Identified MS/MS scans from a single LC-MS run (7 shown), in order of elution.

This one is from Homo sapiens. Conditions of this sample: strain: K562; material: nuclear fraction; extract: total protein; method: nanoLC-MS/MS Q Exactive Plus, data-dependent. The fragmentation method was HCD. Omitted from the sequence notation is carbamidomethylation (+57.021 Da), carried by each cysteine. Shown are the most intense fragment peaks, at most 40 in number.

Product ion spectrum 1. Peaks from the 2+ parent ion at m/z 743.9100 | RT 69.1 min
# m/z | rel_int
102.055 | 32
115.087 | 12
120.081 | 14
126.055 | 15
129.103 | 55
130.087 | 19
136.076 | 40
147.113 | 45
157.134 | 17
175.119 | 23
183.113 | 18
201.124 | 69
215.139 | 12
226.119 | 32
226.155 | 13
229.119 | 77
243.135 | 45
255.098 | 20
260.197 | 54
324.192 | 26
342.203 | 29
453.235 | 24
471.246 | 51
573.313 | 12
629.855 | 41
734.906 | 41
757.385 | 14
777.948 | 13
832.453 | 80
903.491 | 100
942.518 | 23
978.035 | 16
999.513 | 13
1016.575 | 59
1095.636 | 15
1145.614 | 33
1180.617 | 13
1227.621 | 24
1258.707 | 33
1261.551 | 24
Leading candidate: EVLELAGNASKDLK [secure]
PTMs: none | Matched intensity: 74% | Bond coverage: 7 of 13
Ions assigned: a1 102.055, y1-H2O 129.103, y1-NH3 130.087, y1 147.113, a2 201.124, int. LE-CO 215.139, b2 229.119, int. LE 243.135, y2 260.197, b3-H2O 324.192, b3 342.203, b4-H2O 453.235, b4 471.246, y11++ 573.313, y12++ 629.855, prec-H2O++ 734.906, y8 832.453, y9 903.491, y10 1016.575, y11 1145.614, b12 1227.621, y12 1258.707

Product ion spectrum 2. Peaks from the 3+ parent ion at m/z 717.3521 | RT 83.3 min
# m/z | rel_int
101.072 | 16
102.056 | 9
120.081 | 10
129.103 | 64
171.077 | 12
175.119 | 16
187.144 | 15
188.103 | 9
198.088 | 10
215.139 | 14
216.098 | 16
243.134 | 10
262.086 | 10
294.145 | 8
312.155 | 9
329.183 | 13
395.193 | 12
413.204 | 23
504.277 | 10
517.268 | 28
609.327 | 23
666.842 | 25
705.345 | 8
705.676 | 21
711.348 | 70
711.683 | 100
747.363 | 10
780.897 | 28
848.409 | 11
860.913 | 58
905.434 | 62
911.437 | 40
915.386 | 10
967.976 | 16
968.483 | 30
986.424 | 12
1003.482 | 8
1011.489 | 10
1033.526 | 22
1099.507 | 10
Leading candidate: QSLTCEVDALKGTNESLER [secure]
PTMs: only the fixed ones | Matched intensity: 84% | Bond coverage: 13 of 18
Ions assigned: a1 101.072, immonium E 102.056, y1 175.119, int. LT-CO 187.144, a2 188.103, b2-H2O 198.088, int. LT 215.139, b2 216.098, int. LE 243.134, int. TC 262.086, b3-NH3 312.155, b3 329.183, b4-NH3 413.204, y4 504.277, y9++ 517.268, y11++ 609.327, y12++ 666.842, prec-H2O+++ 711.348, prec-NH3+++ 711.683, y6 747.363, y14++ 780.897, y7 848.409, y15++ 860.913, y8 905.434, y16++ 911.437, b8-H2O 915.386, y17++ 967.976, y17++ isotope 968.483, b9-H2O 986.424, y18++ 1011.489, y9 1033.526, b10-H2O 1099.507

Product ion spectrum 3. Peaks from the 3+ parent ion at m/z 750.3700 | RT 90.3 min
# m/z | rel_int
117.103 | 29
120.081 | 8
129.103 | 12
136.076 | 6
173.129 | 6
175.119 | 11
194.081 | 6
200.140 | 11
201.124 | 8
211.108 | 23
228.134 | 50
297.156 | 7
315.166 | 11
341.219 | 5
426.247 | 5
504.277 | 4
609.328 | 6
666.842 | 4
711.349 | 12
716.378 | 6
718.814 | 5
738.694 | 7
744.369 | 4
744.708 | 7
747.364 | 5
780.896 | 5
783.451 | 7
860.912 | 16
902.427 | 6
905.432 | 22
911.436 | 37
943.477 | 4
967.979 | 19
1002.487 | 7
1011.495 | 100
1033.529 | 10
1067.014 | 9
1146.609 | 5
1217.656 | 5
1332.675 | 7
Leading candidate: VQSLTCEVDALKGTNESLER [probable]
PTMs: only the fixed ones | Matched intensity: 80% | Bond coverage: 14 of 19
Ions assigned: int. SL-CO 173.129, y1 175.119, a2 200.140, int. SL 201.124, b2-NH3 211.108, b2 228.134, b3-H2O 297.156, b3 315.166, y4 504.277, y11++ 609.328, y12++ 666.842, y13++ 716.378, prec-H2O+++ 744.369, prec-H2O+++ isotope 744.708, y6 747.364, y14++ 780.896, y15++ 860.912, y16-H2O++ 902.427, y8 905.432, y16++ 911.436, y17++ 967.979, y18-H2O++ 1002.487, y18++ 1011.495, y9 1033.529, y19-NH3++ 1067.014, y10 1146.609, y11 1217.656, y12 1332.675

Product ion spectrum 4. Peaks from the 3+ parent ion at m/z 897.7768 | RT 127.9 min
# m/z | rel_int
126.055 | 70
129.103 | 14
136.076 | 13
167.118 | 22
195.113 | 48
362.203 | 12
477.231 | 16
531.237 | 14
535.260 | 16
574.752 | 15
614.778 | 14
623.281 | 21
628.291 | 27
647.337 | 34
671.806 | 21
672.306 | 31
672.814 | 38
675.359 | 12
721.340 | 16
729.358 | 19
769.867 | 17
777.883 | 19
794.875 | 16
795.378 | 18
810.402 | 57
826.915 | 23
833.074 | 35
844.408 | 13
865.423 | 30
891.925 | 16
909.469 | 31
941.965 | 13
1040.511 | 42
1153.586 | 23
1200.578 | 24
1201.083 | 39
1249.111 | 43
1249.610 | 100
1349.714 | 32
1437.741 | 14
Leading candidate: PPPPPEYGPHADSPVLMVYGLDQSK [secure]
PTMs: none | Matched intensity: 70% | Bond coverage: 13 of 24
Ions assigned: y1-H2O 129.103, immonium Y 136.076, a2 167.118, b2 195.113, y3 362.203, y4 477.231, b10++ 535.260, b12++ 628.291, y6 647.337, b13++ 671.806, b13++ isotope 672.306, y12++ 675.359, b15++ 769.867, y7 810.402, y23+++ 833.074, y24+++ 865.423, b17++ 891.925, y8 909.469, y9 1040.511, y10 1153.586, y22++ 1200.578, y22++ isotope 1201.083, y23++ 1249.111, y23++ isotope 1249.610, y12 1349.714

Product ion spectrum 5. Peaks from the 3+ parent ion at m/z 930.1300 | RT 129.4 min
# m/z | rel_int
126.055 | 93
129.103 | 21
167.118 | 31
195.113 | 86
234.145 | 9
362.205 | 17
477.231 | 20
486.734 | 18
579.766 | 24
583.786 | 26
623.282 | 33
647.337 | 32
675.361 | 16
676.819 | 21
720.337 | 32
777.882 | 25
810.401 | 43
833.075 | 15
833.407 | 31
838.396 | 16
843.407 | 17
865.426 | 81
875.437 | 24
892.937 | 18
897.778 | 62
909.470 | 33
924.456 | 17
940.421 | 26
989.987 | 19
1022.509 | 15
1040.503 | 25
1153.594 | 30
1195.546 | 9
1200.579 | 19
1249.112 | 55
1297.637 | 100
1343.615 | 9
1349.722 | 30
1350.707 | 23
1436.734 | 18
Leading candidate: PPPPPPEYGPHADSPVLMVYGLDQSK [secure]
PTMs: none | Matched intensity: 73% | Bond coverage: 16 of 25
Ions assigned: y1-H2O 129.103, a2 167.118, b2 195.113, y2 234.145, y3 362.205, y4 477.231, b11++ 583.786, y6 647.337, y12++ 675.361, b13++ 676.819, b14++ 720.337, y7 810.401, y23+++ 833.075, y23+++ isotope 833.407, y24+++ 865.426, b8 875.437, y25+++ 897.778, y8 909.470, prec-NH3+++ 924.456, b19++ 989.987, y9-H2O 1022.509, y9 1040.503, y10 1153.594, y22++ 1200.579, y23++ 1249.112, y24++ 1297.637, y12 1349.722

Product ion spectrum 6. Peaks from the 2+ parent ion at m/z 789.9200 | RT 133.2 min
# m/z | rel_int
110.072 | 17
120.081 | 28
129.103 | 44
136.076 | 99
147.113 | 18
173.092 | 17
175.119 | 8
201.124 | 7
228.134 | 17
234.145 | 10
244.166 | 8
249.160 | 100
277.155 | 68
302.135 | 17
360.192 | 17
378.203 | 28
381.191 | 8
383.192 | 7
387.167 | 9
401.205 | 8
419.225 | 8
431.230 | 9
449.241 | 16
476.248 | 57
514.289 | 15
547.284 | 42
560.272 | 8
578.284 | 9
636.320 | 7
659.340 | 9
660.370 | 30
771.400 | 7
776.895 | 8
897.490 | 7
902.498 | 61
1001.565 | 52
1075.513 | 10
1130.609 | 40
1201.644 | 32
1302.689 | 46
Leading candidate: YLTAEVLELAGNASK [secure]
PTMs: none | Matched intensity: 85% | Bond coverage: 11 of 14
Ions assigned: y1-H2O 129.103, immonium Y 136.076, y1 147.113, int. TA 173.092, y2 234.145, a2 249.160, b2 277.155, int. TAE 302.135, b3-H2O 360.192, b3 378.203, int. TAEV 401.205, y4 419.225, b4-H2O 431.230, b4 449.241, y5 476.248, y6 547.284, b5-H2O 560.272, b5 578.284, b6-H2O 659.340, y7 660.370, y8-H2O 771.400, y9 902.498, y10 1001.565, y11 1130.609, y12 1201.644, y13 1302.689

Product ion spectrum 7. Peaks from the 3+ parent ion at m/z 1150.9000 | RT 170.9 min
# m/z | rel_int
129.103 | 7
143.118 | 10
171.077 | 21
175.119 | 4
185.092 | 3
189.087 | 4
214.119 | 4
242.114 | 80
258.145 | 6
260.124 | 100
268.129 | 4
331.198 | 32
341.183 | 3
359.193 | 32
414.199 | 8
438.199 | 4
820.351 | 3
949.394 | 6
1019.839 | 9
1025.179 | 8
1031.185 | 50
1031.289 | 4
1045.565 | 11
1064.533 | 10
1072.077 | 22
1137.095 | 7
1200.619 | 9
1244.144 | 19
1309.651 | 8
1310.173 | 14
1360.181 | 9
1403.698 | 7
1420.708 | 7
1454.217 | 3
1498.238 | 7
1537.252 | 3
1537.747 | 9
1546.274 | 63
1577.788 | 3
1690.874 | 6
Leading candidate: TSAVPSTSTMSQEPELLISGMEKPLPLRTDFS selected as M+1 [probable]
PTMs: none | Matched intensity: 73% | Bond coverage: 13 of 31
Ions assigned: b2-H2O 171.077, int. PS 185.092, b2 189.087, b3-H2O 242.114, int. EK 258.145, b3 260.124, a4 331.198, b4-H2O 341.183, b4 359.193, y9 1045.565, y19++ 1072.077, y21++ 1200.619, y22++ 1244.144, y23++ 1309.651, y24++ 1360.181, y25++ 1403.698, y26++ 1454.217, y28-H2O++ 1537.252, y28-NH3++ 1537.747, y28++ 1546.274, y14 1577.788, y15 1690.874